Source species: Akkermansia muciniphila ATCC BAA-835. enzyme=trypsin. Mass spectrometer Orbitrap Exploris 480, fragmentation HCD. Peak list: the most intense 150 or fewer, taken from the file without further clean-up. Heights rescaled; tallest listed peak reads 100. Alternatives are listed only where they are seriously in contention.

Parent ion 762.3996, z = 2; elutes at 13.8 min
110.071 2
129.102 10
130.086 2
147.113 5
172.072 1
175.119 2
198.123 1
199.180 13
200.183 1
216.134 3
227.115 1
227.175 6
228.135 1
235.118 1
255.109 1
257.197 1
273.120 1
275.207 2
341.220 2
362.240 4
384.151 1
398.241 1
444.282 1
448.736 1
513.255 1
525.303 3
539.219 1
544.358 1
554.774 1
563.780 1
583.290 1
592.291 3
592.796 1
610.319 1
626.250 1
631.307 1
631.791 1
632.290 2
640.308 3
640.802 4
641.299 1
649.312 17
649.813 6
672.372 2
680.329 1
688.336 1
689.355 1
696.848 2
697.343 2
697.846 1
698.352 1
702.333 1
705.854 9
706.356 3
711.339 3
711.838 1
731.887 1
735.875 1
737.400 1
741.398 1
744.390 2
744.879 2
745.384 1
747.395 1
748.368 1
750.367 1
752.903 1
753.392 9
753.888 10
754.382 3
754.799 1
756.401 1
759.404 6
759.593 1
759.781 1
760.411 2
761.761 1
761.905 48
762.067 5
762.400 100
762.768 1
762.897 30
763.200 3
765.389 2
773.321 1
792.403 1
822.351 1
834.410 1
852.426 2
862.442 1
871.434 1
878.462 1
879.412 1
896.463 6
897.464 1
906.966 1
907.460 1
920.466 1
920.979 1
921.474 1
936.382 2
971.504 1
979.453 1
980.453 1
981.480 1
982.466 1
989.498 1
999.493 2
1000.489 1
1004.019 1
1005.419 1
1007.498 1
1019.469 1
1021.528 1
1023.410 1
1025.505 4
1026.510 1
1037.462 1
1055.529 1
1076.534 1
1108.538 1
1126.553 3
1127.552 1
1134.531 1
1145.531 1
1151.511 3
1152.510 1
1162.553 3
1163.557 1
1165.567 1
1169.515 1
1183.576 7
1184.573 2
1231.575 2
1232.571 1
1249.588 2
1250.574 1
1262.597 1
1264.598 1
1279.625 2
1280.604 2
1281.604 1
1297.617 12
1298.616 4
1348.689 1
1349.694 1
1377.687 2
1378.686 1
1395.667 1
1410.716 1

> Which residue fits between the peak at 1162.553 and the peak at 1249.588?
That is a gap of 87.035, so it matches serine (S) (residue mass 87.032).

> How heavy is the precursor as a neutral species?
It comes to 1522.785 Da, via (m/z − 1.00728) × 2.

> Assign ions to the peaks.
110.071 -> Imm-H, 129.102 -> y(1)-H2O+, 130.086 -> y(1)-NH3+, 147.113 -> y(1)+, 172.072 -> internal-NG, 198.123 -> internal-SK-H2O, 199.180 -> a(2)+, 200.183 -> a(2)+ M+1, 216.134 -> internal-SK, 227.175 -> b(2)+, 228.135 -> internal-LN, 255.109 -> internal-NGT-H2O, 257.197 -> y(2)-H2O+, 273.120 -> internal-NGT, 275.207 -> y(2)+, 341.220 -> b(3)+, 362.240 -> y(3)+, 398.241 -> b(4)+, 448.736 -> y(7)++, 513.255 -> y(8)++, 525.303 -> y(4)+, 554.774 -> y(9)-H2O++, 563.780 -> y(9)++, 583.290 -> y(10)-H2O++, 592.291 -> y(10)++, 592.796 -> y(10)++ M+1, 610.319 -> b(6)-H2O+, 640.308 -> y(11)-H2O++, 640.802 -> y(11)-NH3++, 641.299 -> y(11)-NH3++ M+1, 649.312 -> y(11)++, 649.813 -> y(11)++ M+1, 672.372 -> y(5)+, 696.848 -> y(12)-H2O++, 697.343 -> y(12)-NH3++, 697.846 -> y(12)-NH3++ M+1, 705.854 -> y(12)++, 706.356 -> y(12)++ M+1, 741.398 -> y(6)-H2O+, 748.368 -> b(7)-NH3+, 753.392 -> precursor-H2O++, 753.888 -> precursor-NH3++, 759.404 -> y(6)+, 760.411 -> y(6)+ M+1, 762.400 -> precursor++, 762.897 -> precursor++ M+1, 765.389 -> b(7)+, 834.410 -> b(8)-H2O+, 852.426 -> b(8)+, 896.463 -> y(7)+, 897.464 -> y(7)+ M+1, 981.480 -> b(9)-H2O+, 982.466 -> b(9)-NH3+, 999.493 -> b(9)+, 1000.489 -> b(9)+ M+1, 1007.498 -> y(8)-H2O+, 1025.505 -> y(8)+, 1026.510 -> y(8)+ M+1, 1108.538 -> y(9)-H2O+, 1126.553 -> y(9)+, 1127.552 -> y(9)+ M+1, 1145.531 -> b(10)-NH3+, 1162.553 -> b(10)+, 1163.557 -> b(10)+ M+1, 1165.567 -> y(10)-H2O+, 1183.576 -> y(10)+, 1184.573 -> y(10)+ M+1, 1231.575 -> b(11)-H2O+, 1232.571 -> b(11)-H2O+ M+1, 1249.588 -> b(11)+, 1297.617 -> y(11)+, 1298.616 -> y(11)+ M+1, 1349.694 -> a(12)+, 1377.687 -> b(12)+, 1378.686 -> b(12)+ M+1

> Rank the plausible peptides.
LLNGTEHSFYSKK - 0.99

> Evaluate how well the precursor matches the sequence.
The deviation from the calculated m/z of 762.3963 is +4.4 ppm.